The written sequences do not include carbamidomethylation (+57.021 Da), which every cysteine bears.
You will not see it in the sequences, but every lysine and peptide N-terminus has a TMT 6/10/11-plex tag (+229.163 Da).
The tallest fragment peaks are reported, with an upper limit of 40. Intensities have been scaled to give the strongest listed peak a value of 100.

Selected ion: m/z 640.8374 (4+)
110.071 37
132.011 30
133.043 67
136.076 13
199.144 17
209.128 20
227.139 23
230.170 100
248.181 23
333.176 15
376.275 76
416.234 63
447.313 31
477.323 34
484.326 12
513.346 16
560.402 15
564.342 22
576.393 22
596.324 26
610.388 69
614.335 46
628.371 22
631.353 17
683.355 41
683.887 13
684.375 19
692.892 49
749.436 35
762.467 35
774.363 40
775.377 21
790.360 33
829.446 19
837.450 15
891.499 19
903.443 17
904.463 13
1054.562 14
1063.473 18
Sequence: none found
Precursor neutral mass: 2559.320 Da

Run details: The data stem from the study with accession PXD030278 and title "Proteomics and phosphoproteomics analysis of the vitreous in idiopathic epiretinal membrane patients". Source organism: Homo sapiens. Recorded for this sample: material: vitreous humor. Cleaved with trypsin. MS instrument: Orbitrap Exploris 480 | fragmentation: HCD.